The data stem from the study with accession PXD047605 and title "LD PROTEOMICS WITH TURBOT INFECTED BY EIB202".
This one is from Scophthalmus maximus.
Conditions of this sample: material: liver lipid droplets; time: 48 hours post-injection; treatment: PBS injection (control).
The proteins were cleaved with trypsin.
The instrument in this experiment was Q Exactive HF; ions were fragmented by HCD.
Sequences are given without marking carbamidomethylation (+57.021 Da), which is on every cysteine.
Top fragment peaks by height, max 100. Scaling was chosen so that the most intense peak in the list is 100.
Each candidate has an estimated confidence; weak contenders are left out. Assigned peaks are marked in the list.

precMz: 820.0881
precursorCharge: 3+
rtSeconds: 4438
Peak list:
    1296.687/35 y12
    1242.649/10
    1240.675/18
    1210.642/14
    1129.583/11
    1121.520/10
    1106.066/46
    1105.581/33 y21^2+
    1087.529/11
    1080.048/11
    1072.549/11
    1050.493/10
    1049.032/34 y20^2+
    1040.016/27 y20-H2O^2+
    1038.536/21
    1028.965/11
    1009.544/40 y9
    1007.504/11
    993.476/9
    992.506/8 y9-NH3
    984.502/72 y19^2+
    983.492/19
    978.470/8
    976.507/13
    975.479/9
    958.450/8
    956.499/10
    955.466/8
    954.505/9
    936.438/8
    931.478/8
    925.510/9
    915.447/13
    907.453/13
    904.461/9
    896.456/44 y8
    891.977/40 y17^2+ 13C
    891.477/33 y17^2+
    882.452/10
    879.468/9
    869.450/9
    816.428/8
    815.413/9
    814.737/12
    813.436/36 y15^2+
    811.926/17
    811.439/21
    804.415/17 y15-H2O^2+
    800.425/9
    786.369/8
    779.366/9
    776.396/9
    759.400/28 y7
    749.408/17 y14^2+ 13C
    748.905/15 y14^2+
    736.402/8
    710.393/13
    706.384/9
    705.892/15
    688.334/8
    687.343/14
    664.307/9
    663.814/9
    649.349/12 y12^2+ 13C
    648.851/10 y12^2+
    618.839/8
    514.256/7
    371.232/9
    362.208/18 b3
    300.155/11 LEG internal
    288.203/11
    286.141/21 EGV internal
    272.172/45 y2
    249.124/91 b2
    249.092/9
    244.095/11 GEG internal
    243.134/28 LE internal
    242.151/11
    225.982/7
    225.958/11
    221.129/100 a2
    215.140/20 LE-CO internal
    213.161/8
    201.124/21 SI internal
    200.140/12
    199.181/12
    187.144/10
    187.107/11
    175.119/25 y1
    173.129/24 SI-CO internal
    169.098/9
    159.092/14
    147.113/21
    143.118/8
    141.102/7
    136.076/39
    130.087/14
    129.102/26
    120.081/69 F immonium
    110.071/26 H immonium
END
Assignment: TFLEGEGVESISSIIHSSLAEPR (99%)
Modified residues: none; Calculated monoisotopic mass: 2457.2387 Da; Backbone bonds with an ion: 12 of 22; Order not fixed by the main ion series: T1-F2, G5-E6, G7-V8, S10-I11, S12-I14, S17-E21